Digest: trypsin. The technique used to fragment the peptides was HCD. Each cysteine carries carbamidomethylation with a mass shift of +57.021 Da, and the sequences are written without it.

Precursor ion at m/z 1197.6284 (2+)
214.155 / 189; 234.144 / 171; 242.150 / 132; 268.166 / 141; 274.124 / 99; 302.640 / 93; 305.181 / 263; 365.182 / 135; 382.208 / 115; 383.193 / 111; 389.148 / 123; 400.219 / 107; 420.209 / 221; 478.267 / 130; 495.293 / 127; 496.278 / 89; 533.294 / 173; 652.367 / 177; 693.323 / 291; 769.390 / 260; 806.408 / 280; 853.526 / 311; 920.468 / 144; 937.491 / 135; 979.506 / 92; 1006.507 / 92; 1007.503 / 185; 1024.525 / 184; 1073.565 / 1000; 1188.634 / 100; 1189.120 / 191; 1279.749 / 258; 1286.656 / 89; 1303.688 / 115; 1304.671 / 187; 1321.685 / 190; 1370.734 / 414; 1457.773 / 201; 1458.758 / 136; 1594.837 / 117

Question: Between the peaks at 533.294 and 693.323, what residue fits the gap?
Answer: Observed 160.029, residue mass 160.031, matched to cysteine (C) with carbamidomethylation.

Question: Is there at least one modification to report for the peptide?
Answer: Negative.

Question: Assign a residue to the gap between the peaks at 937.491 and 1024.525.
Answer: The two peaks differ by 87.034; this matches serine (S), residue mass 87.032.

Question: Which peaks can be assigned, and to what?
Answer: 234.144 = y2 +SK | 305.181 = y3 +A | 420.209 = y4 +D | 533.294 = y5 +L | 693.323 = y6 +C | 806.408 = y7 +L | 1073.565 = y10 +PGI | 1370.734 = y13 +PSI | 1457.773 = y14 +S | 1594.837 = y15 +H | 242.150 = b2 +QI | 400.219 = b4 +AS | 937.491 = b9 | 1024.525 = b10 +S | 1321.685 = b13 +PSI | 382.208 = b4-H2O | 383.193 = b4-NH3 | 495.293 = b5-H2O | 496.278 = b5-NH3 | 652.367 = b7-NH3 | 920.468 = b9-NH3 | 1006.507 = b10-H2O | 1007.503 = b10-NH3 | 1303.688 = b13-H2O | 1304.671 = b13-NH3 | 979.506 = b19-NH3^2 | 214.155 = a2 | 1188.634 = prec-H2O^2 | 1189.120 = prec-NH3^2 | 268.166 = IPG internal | 274.124 = LC internal | 389.148 = CLD internal

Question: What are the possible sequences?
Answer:
- QIASLVGMHSPSIPGILCLDASK (very strong, 99%)

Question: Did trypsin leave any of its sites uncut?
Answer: No missed cleavages.

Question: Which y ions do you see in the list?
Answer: y2, y3, y4, y5, y6, y7, y10, y13, y14 and y15.